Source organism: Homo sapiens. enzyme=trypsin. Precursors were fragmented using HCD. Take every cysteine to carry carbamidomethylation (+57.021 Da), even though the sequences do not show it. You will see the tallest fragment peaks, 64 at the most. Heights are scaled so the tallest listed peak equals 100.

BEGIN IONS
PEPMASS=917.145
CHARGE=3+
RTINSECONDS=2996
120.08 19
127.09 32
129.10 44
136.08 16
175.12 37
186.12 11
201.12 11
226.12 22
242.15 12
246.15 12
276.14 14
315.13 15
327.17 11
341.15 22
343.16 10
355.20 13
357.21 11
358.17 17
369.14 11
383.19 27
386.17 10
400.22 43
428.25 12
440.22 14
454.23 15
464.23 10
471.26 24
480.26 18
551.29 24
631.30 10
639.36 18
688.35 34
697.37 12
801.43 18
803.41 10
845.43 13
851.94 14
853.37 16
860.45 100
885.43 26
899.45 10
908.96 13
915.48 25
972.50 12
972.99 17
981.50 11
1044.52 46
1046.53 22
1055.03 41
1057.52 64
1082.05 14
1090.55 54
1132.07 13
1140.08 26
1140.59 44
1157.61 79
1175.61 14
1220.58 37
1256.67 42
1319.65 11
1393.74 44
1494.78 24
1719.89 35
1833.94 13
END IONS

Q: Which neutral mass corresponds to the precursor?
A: It comes to 2748.413 Da, via (m/z − 1.00728) × 3.

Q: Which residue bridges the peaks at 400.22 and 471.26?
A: Observed difference: 71.04. Matching residue: alanine (A). Residue mass: 71.04.

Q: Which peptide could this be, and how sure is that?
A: (carb)-IDKAVAFQNPQTHVIENLHAAAYR (almost certain)

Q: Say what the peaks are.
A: 175.12: y1, 480.26: y4, 551.29: y5, 688.35: y6, 801.43: y7, 915.48: y8, 1044.52: y9, 1157.61: y10, 1256.67: y11, 1393.74: y12, 697.37: y12^2, 1494.78: y13, 1719.89: y15, 860.45: y15^2, 1833.94: y16, 981.50: y17^2, 1055.03: y18^2, 1090.55: y19^2, 1140.08: y20^2, 1175.61: y21^2, 400.22: b3, 471.26: b4, 1140.59: y10-NH3, 803.41: y14-NH3^2, 851.94: y15-NH3^2, 972.50: y17-H2O^2, 972.99: y17-NH3^2, 1082.05: y19-NH3^2, 383.19: b3-NH3, 454.23: b4-NH3, 129.10: a1, 226.12: int. PQ, 242.15: int. AVA, 276.14: int. FQ, 327.17: int. PQT, 464.23: int. PQTH, 120.08: immonium F, 136.08: immonium Y